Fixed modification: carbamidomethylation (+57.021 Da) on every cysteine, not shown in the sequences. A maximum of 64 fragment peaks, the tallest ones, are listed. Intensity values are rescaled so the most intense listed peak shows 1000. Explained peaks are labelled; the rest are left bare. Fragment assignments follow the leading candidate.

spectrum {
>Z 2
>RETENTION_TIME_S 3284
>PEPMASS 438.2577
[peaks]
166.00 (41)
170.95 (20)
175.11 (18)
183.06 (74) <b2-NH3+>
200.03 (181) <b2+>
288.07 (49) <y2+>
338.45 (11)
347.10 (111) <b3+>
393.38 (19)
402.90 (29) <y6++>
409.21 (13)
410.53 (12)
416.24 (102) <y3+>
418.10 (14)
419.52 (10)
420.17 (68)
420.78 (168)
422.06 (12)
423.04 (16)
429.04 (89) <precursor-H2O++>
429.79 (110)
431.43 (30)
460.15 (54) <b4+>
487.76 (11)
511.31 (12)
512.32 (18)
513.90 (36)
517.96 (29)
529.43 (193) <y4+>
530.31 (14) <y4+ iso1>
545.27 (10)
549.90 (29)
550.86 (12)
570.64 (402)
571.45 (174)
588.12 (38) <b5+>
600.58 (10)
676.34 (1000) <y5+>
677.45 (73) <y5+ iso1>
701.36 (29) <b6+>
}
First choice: AQFLQLR
Conf.: 99%
Mods: none | Chemical formula: C40H66N12O10 | Monoisotopic mass: 874.5025 Da | Share of listed intensity explained: 61% | Backbone bonds with an ion: 6 of 6

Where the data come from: Organisms in this study: Mus musculus and Rattus norvegicus. Sample conditions: material: brain plasma membrane-enriched fraction; extract: solubilised in ComplexioLyte CL-91. The proteins had been digested by trypsin. Which fragmentation method? CID. Low-resolution MS/MS; allow 0.5 m/z on fragment masses.